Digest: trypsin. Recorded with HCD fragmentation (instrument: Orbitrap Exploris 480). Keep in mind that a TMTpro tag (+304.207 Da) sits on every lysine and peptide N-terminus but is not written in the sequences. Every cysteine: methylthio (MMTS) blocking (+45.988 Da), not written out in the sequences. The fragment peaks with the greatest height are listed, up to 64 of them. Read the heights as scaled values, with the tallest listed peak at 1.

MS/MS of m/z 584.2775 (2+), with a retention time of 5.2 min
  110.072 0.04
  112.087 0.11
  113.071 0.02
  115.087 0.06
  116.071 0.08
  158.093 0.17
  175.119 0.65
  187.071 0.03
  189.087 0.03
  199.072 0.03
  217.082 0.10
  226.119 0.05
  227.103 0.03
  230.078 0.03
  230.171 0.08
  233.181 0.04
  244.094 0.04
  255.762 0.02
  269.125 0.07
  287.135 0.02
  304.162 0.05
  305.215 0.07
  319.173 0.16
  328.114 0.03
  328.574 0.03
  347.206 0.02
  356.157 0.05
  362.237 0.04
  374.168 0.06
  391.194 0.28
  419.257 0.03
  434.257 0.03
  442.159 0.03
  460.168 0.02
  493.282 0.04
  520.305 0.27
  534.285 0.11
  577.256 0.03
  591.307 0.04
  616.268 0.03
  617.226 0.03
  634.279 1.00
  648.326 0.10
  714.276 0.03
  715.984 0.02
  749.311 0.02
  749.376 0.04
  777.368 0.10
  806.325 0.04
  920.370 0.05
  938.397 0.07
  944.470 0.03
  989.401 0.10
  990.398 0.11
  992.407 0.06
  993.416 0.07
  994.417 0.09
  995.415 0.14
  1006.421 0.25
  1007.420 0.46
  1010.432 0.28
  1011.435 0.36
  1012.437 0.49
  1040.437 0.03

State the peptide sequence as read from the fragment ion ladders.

The precursor appears at m/z 584.2775 with charge 2+; its neutral mass is 1166.540 Da.

Stepping through the y ions from the C-terminus, beginning from water plus a proton (19.018):
y1 175.119: +156.101 = R
y2 304.162: +129.043 = E
y3 391.194: +87.032 = S
y 577.256: +186.062 = a gap, perhaps W, or A + D, or E + G
y 634.279: +57.023 = G
y 749.311: +115.032 = D
y 806.325: +57.014 = G
Between the last y ion and the whole peptide (MH+): 361.22 = G with the terminal +304.21

b series, read from the N-terminus, starting from a proton (1.007):
b1 362.237: +361.230 = G with the terminal +304.21
b2 419.257: +57.020 = G
b3 534.285: +115.028 = D
b4 591.307: +57.022 = G
b5 648.326: +57.019 = G
b6 777.368: +129.042 = E
From the end of the b ladder to the whole peptide (MH+, less water): 372.17 = possibly W + W

Peptide matched to the spectrum: GGDGGESER, computed mass 1166.549 Da.

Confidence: 0.99
Peaks accounted for:
| m/z | ion |
|---|---|
| 175.119 | y1 |
| 304.162 | y2 |
| 391.194 | y3 |
| 577.256 | y5 |
| 634.279 | y6 |
| 749.311 | y7 |
| 806.325 | y8 |
| 362.237 | b1 |
| 419.257 | b2 |
| 534.285 | b3 |
| 591.307 | b4 |
| 648.326 | b5 |
| 777.368 | b6 |
| 158.093 | y1-NH3 |
| 287.135 | y2-NH3 |
| 374.168 | y3-NH3 |
| 616.268 | y6-H2O |
| 749.376 | a6 |
| 230.078 | internal GDG |
| 244.094 | internal GGE |
| 112.087 | imm R-NH3 |
| 305.215 | whole tag |